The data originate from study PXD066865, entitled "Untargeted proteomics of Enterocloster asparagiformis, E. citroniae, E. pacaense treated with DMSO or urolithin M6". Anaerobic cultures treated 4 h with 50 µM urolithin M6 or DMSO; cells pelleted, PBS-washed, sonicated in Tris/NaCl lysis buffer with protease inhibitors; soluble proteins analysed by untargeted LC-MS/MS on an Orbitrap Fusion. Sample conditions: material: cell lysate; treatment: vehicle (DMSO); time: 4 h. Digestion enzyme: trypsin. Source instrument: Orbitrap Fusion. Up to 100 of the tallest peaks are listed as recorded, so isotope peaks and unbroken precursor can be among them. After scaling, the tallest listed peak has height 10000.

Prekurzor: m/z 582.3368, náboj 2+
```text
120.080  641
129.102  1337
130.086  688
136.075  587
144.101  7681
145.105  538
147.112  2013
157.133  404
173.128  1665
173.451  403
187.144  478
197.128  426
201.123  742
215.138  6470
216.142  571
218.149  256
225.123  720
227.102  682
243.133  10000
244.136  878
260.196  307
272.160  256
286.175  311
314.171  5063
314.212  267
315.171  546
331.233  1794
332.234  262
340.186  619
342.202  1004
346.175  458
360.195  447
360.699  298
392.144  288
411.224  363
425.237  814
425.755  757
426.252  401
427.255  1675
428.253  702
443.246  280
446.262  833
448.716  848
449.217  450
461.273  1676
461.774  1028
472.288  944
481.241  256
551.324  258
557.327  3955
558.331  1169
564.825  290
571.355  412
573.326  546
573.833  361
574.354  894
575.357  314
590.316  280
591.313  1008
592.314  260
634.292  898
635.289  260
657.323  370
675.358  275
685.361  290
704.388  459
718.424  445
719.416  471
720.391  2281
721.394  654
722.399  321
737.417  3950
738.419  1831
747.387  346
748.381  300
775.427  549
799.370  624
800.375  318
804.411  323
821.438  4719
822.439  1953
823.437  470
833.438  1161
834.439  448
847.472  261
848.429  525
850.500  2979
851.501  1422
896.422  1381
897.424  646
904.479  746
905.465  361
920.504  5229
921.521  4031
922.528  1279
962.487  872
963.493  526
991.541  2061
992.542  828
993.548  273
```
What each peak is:
  147.112 y1
  260.196 y2
  331.233 y3
  446.262 y4
  574.354 y5
  737.417 y6
  850.500 y7
  425.755 y7(2+)
  461.273 y8(2+)
  243.133 b2
  314.171 b3
  427.255 b4
  590.316 b5
  833.438 b7
  904.479 b8
  129.102 y1-H2O
  130.086 y1-NH3
  557.327 y5-NH3
  720.391 y6-NH3
  225.123 b2-H2O
  215.138 a2
  286.175 a3
  573.326 p-H2O(2+)
  136.075 imm. Y
  216.142 a2 isotope
  244.136 b2 isotope
  315.171 b3 isotope
  332.234 y3 isotope
  426.252 y7(2+) isotope
  461.774 y8(2+) isotope
  558.331 y5-NH3 isotope
  573.833 p-H2O(2+) isotope
  575.357 y5 isotope
  721.394 y6-NH3 isotope
  722.399 y6-NH3 2nd isotope
  738.419 y6 isotope
  834.439 b7 isotope
  851.501 y7 isotope
Possible sequences:
* [+27.9949]-TIALYKDALK [0.85]
* something else [0.15]
Chemical formula: C54H90N12O16; Matched intensity: 52%; Bond coverage: 8 of 9; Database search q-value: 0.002; Neutral mass: 1162.659 Da